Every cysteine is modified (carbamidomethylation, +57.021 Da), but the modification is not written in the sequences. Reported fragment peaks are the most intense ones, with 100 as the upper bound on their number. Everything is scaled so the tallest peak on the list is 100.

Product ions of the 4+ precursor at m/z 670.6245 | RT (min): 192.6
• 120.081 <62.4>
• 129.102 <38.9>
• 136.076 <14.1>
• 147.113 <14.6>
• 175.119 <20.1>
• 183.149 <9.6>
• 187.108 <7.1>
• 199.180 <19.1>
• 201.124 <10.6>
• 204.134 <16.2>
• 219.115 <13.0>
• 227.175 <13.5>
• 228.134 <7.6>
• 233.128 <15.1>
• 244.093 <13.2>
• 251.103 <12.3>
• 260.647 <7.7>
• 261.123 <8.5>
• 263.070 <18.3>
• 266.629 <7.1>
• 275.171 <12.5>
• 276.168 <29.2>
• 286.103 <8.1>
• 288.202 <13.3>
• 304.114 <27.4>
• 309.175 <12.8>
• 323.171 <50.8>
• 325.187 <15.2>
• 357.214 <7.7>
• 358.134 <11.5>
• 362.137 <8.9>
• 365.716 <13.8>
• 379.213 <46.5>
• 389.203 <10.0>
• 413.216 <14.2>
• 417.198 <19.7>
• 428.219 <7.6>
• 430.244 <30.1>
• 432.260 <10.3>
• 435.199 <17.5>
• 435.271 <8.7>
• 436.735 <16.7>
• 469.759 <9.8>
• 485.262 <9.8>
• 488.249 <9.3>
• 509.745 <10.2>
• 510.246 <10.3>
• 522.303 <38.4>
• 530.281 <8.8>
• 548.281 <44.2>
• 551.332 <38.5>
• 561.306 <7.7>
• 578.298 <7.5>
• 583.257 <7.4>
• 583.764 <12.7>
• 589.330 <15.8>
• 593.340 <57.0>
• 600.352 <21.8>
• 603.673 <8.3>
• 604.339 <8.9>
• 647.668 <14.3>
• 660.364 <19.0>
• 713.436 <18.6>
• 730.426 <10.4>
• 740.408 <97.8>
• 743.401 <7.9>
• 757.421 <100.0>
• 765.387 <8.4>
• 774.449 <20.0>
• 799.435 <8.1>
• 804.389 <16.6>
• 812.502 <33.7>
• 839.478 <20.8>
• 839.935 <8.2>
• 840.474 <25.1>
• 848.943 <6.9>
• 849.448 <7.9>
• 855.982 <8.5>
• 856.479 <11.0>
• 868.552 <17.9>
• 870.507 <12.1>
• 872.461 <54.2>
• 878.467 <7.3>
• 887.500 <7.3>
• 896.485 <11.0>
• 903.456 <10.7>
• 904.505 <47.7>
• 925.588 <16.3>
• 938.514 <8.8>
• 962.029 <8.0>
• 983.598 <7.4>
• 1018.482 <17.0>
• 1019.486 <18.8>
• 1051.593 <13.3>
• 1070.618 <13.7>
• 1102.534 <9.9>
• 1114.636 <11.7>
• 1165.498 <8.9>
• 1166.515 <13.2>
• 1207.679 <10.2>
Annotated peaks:
147.113: y1 +K
204.134: y2 +G
275.171: y3 +A
589.330: y6 +SNL
660.364: y7 +A
757.421: y8 +P
379.213: y8++
870.507: y9 +L
983.598: y10 +L
1070.618: y11 +S
1207.679: y12 +H
604.339: y12++
774.449: y15++ +LNL
855.982: y16++ +Y
904.505: y17++ +P
435.199: b3 +DYR
548.281: b4 +I
323.171: b5++ +P
872.461: b7 +LN
436.735: b7++
485.262: b8++ +P
848.943: b14++
962.029: b16++ +LL
129.102: y1-H2O
187.108: y2-NH3
740.408: b6-H2O
428.219: b7-NH3++
839.935: b14-H2O++
896.485: b15-H2O++
251.103: a2
199.180: int. LL-CO
201.124: int. SL
227.175: int. LL
228.134: int. LN
233.128: int. PY-CO
261.123: int. PY
325.187: int. PLN
488.249: int. LNPY
136.076: immonium Y
849.448: b14++ isotope
856.479: y16++ isotope
Interpretation: DYRIPLNPYLNLHSLLPASNLAGK (0.99)
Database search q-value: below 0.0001 | Organism: Homo sapiens | Precursor neutral mass: 2678.469 Da | Order not shown by the fragments: D1-R3, L6-N7, L10-L12, S19-L21

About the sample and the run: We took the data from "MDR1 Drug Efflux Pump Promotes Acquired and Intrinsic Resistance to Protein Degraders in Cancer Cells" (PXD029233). Sampled organism(s): Homo sapiens. Proteolytic enzyme: trypsin. These are HCD spectra.